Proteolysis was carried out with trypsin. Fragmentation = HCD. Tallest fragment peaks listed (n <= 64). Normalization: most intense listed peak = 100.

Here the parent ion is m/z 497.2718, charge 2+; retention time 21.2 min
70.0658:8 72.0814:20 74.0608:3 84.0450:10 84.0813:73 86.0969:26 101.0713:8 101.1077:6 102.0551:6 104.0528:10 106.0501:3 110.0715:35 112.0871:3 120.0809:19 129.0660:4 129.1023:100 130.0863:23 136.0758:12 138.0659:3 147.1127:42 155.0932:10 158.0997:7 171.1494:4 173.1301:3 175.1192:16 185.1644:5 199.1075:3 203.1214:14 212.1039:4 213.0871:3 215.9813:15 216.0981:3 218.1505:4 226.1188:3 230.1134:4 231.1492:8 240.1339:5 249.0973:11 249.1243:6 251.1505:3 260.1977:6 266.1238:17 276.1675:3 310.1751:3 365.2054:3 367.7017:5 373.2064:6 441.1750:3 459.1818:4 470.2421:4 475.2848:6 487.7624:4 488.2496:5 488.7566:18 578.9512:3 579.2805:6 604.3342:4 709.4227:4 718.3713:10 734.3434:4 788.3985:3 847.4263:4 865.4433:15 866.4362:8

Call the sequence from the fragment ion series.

Precursor at m/z 497.2718 and 2+, hence neutral mass 992.529 Da.

y ions, from the C-terminus, starting at water plus a proton (19.018):
y1 147.1127: +128.0949 = K
y2 260.1977: +113.0850 = L/I
y4 475.2848: +215.0871 = maybe N + T, or Q + S; order not shown
y5 604.3342: +129.0494 = E
y6 718.3713: +114.0371 = N
y7 865.4433: +147.0720 = F
From the final y ion to the full peptide (MH+): 128.09 = K

The b-ion series, read from the N-terminus, with a start of 1.007 (one proton):
b2 276.1675: +275.1602 = maybe F + K; order not shown
b? 734.3434: +458.1759 = a gap, left open
b? 847.4263: +113.0829 = L/I
(MH+ - H2O) less the final b ion: 128.10 = K

The steps fix KFNE<gap 215.0871>LK, where a mass stands for residues that they leave open. Mass does not tell L from I, so L stands for either.

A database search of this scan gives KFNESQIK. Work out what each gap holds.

SQ weighs 215.091, for the gap of 215.0871.
The whole peptide comes to 992.529 Da, against 992.529 measured.

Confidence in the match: confident
Explained peaks: 84.0450 (E-H2O immonium) | 84.0813 (K-NH3 immonium) | 86.0969 (L/I immonium) | 101.0713 (Q immonium) | 101.1077 (a1) | 102.0551 (E immonium) | 120.0809 (F immonium) | 129.1023 (y1-H2O) | 130.0863 (y1-NH3) | 147.1127 (y1) | 260.1977 (y2) | 276.1675 (b2) | 459.1818 (internal-NESQ) | 475.2848 (y4) | 488.7566 (precursor-NH3++) | 604.3342 (y5) | 718.3713 (y6) | 734.3434 (b6) | 847.4263 (b7) | 865.4433 (y7)